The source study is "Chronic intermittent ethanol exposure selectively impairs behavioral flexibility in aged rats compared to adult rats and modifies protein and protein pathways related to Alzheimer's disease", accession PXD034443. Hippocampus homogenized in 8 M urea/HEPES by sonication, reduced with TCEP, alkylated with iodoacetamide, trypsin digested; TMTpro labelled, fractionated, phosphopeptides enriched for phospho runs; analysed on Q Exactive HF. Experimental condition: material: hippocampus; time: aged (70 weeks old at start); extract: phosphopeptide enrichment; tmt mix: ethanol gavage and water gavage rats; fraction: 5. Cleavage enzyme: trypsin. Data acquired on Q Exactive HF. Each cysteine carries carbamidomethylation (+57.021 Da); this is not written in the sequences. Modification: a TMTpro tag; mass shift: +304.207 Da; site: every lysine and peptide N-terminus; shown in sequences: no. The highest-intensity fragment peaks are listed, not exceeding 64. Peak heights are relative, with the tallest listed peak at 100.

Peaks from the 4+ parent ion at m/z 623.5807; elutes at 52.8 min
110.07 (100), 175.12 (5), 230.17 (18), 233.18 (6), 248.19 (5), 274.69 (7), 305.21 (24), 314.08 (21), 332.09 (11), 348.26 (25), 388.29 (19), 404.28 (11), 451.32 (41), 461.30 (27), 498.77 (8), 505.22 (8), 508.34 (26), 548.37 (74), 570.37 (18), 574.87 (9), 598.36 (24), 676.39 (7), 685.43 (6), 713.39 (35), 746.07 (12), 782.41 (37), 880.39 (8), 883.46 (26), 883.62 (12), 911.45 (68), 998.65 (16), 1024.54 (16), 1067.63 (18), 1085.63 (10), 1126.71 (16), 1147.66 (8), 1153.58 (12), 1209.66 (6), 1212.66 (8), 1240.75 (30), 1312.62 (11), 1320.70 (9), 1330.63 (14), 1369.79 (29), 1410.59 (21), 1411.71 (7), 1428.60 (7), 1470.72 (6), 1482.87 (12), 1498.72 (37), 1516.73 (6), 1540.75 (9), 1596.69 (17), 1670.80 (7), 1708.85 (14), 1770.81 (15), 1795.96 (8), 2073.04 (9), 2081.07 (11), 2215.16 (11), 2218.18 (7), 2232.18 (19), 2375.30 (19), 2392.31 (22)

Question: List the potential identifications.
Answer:
1. VGHDS[Phospho]ELENQDKK	0.99

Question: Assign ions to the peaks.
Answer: 110.07 imm H, 911.45 b6-H3PO4, 451.32 y1, 782.41 b5-H3PO4, 713.39 b4, 1240.75 y5, 1369.79 y6, 461.30 b2, 305.21 intact tag, 598.36 b3, 570.37 a3, 1126.71 y4, 998.65 y3, 1024.54 b7-H3PO4, 883.62 y2, 1482.87 y7, 1153.58 b8-H3PO4, 404.28 b1, 1795.96 y10-H3PO4, 505.22 b6 2+, 880.39 b5, 676.39 y6-H2O 2+

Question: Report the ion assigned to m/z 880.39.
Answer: That's b5 at m/z 880.39, in other words the first 5 residues (VGHDS), charge 1+.

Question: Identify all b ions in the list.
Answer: b1, b2, b3, b4, b5 and b6.